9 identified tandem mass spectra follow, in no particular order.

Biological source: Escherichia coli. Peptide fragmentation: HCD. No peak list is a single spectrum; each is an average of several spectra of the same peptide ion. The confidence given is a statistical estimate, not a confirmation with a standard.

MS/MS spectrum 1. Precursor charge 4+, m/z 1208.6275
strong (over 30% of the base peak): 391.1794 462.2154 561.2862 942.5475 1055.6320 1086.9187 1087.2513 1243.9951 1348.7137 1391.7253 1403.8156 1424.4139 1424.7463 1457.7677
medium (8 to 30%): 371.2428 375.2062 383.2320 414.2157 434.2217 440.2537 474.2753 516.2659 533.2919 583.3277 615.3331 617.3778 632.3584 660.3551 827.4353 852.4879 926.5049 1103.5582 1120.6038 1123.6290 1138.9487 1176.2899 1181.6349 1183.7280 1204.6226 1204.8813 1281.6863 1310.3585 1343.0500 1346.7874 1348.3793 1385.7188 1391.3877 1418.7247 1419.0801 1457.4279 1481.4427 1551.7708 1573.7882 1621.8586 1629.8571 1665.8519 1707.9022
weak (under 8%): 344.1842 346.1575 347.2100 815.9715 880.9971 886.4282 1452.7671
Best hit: WGFAVVENSLWQGVPNYLRELNEQLEENLGYKLPVEFVPVR, very likely
Formula: C225H336N56O63
What each peak is: y3 371.2428 | y5 617.3778 | y8 942.5475 | y9 1055.6320 | y10 1183.7280 | y11 1346.7874 | y12 1403.8156 | y14(2+) 815.9715 | y27(2+) 1629.8571 | y27(3+) 1086.9187 | y29(2+) 1707.9022 | y29(3+) 1138.9487 | y30(3+) 1181.6349 | y33(3+) 1310.3585 | y34(3+) 1348.3793 | y35(3+) 1391.3877 | y36(3+) 1424.4139 | y37(3+) 1457.4279 | b3 391.1794 | b4 462.2154 | b5 561.2862 | b6 660.3551 | b10 1103.5582 | b14 1573.7882 | a4 434.2217 | a5 533.2919 | a6 632.3584 | internal-GFAV 375.2062 | y27(3+) 13C 1087.2513 | y34(3+) 13C 1348.7137 | y35(3+) 13C 1391.7253 | y36(3+) 13C 1424.7463 | y37(3+) 13C 1457.7677

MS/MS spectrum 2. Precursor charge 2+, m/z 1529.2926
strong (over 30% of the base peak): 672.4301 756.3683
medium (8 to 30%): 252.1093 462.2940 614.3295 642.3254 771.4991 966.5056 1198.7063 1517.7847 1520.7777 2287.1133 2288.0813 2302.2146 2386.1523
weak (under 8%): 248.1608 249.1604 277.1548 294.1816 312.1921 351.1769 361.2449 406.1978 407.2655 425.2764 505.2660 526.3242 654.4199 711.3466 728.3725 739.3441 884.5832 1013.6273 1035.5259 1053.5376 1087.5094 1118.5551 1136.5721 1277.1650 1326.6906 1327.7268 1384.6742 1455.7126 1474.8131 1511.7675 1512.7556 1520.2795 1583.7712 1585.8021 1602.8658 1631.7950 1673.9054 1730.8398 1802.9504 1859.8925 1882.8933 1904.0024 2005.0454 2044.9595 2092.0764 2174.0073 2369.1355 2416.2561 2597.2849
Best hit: YIEVHNPLSTTEAQFEGQEIVPITLTK, near certain
Formula: C138H217N33O45
What each peak is: y2 248.1608 | y3 361.2449 | y4 462.2940 | y6 672.4301 | y7 771.4991 | y8 884.5832 | y9 1013.6273 | y11 1198.7063 | y13 1474.8131 | y14 1602.8658 | y15 1673.9054 | y16 1802.9504 | y17 1904.0024 | y18 2005.0454 | y19 2092.0764 | y21 2302.2146 | y22 2416.2561 | y23(2+) 1277.1650 | y24(2+) 1326.6906 | b2 277.1548 | b3 406.1978 | b4 505.2660 | b5 642.3254 | b6 756.3683 | b8 966.5056 | b9 1053.5376 | b12 1384.6742 | b13 1455.7126 | b14 1583.7712 | b15 1730.8398 | b16 1859.8925 | b18 2044.9595 | b19 2174.0073 | b19(2+) 1087.5094 | b21 2386.1523 | y6-H2O 654.4199 | b6-NH3 739.3441 | b9-H2O 1035.5259 | b10-H2O 1136.5721 | b21-NH3 2369.1355 | a2 249.1604 | a5 614.3295 | a6 728.3725 | precursor-H2O(2+) 1520.2795 | precursor-NH3(2+) 1520.7777 | internal-HN 252.1093 | internal-PIT-H2O 294.1816 | internal-PIT 312.1921 | internal-VHN 351.1769 | internal-PITL 425.2764 | internal-PITLT 526.3242

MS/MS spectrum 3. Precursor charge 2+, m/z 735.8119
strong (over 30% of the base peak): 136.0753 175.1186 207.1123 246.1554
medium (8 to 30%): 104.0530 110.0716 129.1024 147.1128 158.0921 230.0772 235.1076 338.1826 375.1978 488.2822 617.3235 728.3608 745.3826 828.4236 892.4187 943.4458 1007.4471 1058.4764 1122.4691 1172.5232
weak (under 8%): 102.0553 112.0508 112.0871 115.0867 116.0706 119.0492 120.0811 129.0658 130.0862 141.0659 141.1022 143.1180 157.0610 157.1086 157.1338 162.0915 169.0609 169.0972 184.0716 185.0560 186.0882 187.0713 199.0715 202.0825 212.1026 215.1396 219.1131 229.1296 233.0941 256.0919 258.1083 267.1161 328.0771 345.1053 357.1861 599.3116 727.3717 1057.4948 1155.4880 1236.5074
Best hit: YANN[+0.9840]DM[+15.9949]QELEAR, near certain
Formula: C59H91N17O25S
What each peak is: y1 175.1186 | y2 246.1554 | y3 375.1978 | y4 488.2822 | y5 617.3235 | y6 745.3826 | y7 892.4187 | y8 1007.4471 | y9 1122.4691 | y10 1236.5074 | b2 235.1076 | y1-H2O 157.1086 | y1-NH3 158.0921 | y2-NH3 229.1296 | y3-H2O 357.1861 | y5-H2O 599.3116 | y6-H2O 727.3717 | y6-NH3 728.3608 | y7-CH4SO 828.4236 | y8-CH4SO 943.4458 | y9-CH4SO 1058.4764 | y10-CH4SO 1172.5232 | a2 207.1123 | internal-AN 186.0882 | internal-NN[+0.9840]-CO 202.0825 | internal-NN[+0.9840] 230.0772 | internal-QE 258.1083 | internal-NN[+0.9840]D 345.1053 | immonium E 102.0553 | immonium M 104.0530 | immonium R-NH3 112.0871 | immonium Y 136.0753

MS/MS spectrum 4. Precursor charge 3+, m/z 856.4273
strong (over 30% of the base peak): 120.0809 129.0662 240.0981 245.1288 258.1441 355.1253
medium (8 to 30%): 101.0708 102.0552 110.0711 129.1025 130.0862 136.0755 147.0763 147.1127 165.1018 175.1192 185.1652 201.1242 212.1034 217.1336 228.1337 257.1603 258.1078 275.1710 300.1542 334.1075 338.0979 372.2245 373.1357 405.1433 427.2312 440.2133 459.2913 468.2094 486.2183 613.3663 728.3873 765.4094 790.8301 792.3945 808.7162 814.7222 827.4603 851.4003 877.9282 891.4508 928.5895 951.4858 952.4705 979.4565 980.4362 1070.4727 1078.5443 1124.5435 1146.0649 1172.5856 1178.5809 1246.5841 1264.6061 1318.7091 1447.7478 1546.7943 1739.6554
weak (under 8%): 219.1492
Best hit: EQDLVQPFVEGLADIVDM[+15.9949]AAIQK with a sodium ion in place of a proton (+21.982 Da) (unlocalised), very likely
What each peak is: y1 147.1127 | y2 275.1710 | y4 459.2913 | y7 792.3945 | y8 891.4508 | b2 258.1078 | b3 373.1357 | b4 486.2183 | y1-H2O 129.1025 | y1-NH3 130.0862 | y2-H2O 257.1603 | y2-NH3 258.1441 | y6-CH4SO 613.3663 | y7-CH4SO 728.3873 | y8-CH4SO 827.4603 | y13-CH4SO 1318.7091 | y14-CH4SO 1447.7478 | y15-CH4SO 1546.7943 | b2-H2O 240.0981 | b3-H2O 355.1253 | b4-H2O 468.2094 | a1 102.0552 | internal-PF-CO 217.1336 | internal-VQ 228.1337 | internal-PF 245.1288 | internal-EGL 300.1542 | internal-DM[+15.9949]A 334.1075 | internal-DM[+15.9949]AA 405.1433 | immonium Q 101.0708 | immonium F 120.0809

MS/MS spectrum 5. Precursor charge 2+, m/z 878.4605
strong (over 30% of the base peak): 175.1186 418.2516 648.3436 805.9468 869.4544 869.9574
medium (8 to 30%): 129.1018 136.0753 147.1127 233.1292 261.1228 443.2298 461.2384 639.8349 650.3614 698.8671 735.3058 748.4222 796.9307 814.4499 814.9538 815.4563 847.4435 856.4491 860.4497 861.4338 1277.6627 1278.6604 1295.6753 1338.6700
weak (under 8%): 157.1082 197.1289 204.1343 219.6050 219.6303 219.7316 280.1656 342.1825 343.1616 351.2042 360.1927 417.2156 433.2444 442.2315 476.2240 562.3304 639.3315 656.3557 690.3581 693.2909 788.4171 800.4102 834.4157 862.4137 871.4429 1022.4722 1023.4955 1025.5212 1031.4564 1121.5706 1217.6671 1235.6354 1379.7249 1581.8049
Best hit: YPVTPGVATHVTDSRR, very likely
Formula: C76H122N24O24
What each peak is: y1 175.1186 | y3 418.2516 | y12 1295.6753 | y12(2+) 648.3436 | y13(2+) 698.8671 | y15(2+) 796.9307 | b2 261.1228 | b3 360.1927 | b4 461.2384 | b13 1338.6700 | b15 1581.8049 | y1-H2O 157.1082 | y9-NH3 1025.5212 | y12-H2O 1277.6627 | y12-NH3 1278.6604 | y12-H2O(2+) 639.3315 | y12-NH3(2+) 639.8349 | y13-NH3(2+) 690.3581 | y15-NH3(2+) 788.4171 | b3-H2O 342.1825 | b4-H2O 443.2298 | a2 233.1292 | a4 433.2444 | precursor-H2O(2+) 869.4544 | precursor-NH3(2+) 869.9574 | internal-PV 197.1289 | immonium Y 136.0753

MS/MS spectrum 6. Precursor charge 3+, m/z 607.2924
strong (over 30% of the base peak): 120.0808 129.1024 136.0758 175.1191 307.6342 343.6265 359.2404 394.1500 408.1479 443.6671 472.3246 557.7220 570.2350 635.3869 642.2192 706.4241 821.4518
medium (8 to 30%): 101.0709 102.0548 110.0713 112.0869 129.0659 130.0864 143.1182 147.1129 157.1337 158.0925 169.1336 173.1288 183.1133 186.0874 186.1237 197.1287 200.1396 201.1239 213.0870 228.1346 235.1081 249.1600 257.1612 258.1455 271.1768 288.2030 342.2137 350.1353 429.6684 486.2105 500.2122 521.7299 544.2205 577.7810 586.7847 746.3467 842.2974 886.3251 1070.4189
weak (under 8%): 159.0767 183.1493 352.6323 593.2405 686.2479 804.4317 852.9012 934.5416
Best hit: AGGVFTDEAIDAYIALR and a potassium ion in place of a proton (+37.956 Da), position not fixed by the fragments, near certain
What each peak is: y1 175.1191 | y2 288.2030 | y3 359.2404 | y4 472.3246 | y5 635.3869 | y6 706.4241 | y7 821.4518 | y8 934.5416 | b2 129.0659 | b3 186.0874 | b7 686.2479 | y2-NH3 271.1768 | y3-NH3 342.2137 | y7-NH3 804.4317 | a2 101.0709 | a3 158.0925 | internal-AY 235.1081 | internal-DAY 350.1353 | immonium E 102.0548 | immonium R-NH3 112.0869 | immonium F 120.0808 | immonium Y 136.0758

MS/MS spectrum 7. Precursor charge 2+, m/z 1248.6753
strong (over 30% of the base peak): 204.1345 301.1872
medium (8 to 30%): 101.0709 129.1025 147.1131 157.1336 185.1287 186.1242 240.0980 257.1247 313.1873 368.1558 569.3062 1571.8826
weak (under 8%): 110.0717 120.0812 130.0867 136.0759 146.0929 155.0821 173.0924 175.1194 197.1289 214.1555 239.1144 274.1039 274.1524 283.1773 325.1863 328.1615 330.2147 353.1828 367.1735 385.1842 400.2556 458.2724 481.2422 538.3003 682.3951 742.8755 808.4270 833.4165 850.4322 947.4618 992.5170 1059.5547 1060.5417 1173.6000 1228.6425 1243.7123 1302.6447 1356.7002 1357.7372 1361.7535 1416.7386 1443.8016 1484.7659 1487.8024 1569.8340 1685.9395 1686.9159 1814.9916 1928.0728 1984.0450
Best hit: AIQQQIENPLAQQILSGELVPGK with a sodium ion in place of a proton (+21.982 Da); the site is not settled, near certain
What each peak is: y1 147.1131 | y2 204.1345 | y3 301.1872 | y4 400.2556 | y17 1814.9916 | y18 1928.0728 | b2 185.1287 | b3 313.1873 | b5 569.3062 | b6 682.3951 | b7 833.4165 | b8 947.4618 | b11 1228.6425 | b12 1356.7002 | b13 1484.7659 | b18 1984.0450 | y1-H2O 129.1025 | y1-NH3 130.0867 | y2-H2O 186.1242 | y3-H2O 283.1773 | a2 157.1336 | internal-PG 155.0821 | internal-VP 197.1289 | internal-QQ 257.1247 | internal-SGE 274.1039 | internal-NPL 325.1863 | internal-AQQ 328.1615 | internal-QQQ 385.1842 | internal-PLAQQ 538.3003 | immonium Q 101.0709

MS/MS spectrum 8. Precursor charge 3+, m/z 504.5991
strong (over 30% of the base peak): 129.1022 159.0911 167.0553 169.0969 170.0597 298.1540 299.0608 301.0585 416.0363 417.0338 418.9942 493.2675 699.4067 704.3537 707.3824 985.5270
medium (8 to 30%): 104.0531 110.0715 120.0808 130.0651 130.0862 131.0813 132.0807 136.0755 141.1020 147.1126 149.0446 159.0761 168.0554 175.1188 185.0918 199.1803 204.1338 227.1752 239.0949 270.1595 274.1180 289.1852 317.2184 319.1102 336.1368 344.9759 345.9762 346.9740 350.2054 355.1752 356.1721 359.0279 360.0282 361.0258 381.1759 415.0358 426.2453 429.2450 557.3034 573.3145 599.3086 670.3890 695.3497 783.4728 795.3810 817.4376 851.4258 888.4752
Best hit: WKPDPALMFHAAK, near certain
Formula: C72H106N18O16S
What each peak is: y1 147.1126 | y3 289.1852 | y4 426.2453 | y5 573.3145 | y6 704.3537 | y7 817.4376 | y8 888.4752 | y9 985.5270 | y9(2+) 493.2675 | y11(2+) 599.3086 | b6 695.3497 | y1-H2O 129.1022 | y1-NH3 130.0862 | b2-NH3 298.1540 | internal-FHA 356.1721 | internal-PDPA 381.1759 | immonium M 104.0531 | immonium H 110.0715 | immonium F 120.0808 | immonium W 159.0911

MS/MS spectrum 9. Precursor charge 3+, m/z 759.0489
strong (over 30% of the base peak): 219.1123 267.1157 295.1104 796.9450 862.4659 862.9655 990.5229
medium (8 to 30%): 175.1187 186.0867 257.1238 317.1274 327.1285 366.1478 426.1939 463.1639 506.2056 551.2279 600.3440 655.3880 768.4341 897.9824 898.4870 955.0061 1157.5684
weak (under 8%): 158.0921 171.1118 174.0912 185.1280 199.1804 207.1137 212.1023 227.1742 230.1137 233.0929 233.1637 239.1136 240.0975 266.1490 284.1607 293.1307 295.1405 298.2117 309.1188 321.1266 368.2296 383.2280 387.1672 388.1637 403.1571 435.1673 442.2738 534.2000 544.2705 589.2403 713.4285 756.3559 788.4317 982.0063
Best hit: YMAN[+0.9840]AMGPEGVRVNAISAGPIR, near certain
Formula: C97H159N29O30S2
What each peak is: y1 175.1187 | y4 442.2738 | y6 600.3440 | y7 713.4285 | y13(2+) 655.3880 | y15(2+) 768.4341 | y16(2+) 796.9450 | y17(2+) 862.4659 | y18(2+) 897.9824 | b2 295.1104 | b3 366.1478 | y1-NH3 158.0921 | y3-NH3 368.2296 | y16-NH3(2+) 788.4317 | y20-H2O(2+) 982.0063 | b4-H2O 463.1639 | b5-H2O 534.2000 | a2 267.1157 | internal-AI 185.1280 | internal-NA 186.0867 | y17(2+) 13C 862.9655 | y18(2+) 13C 898.4870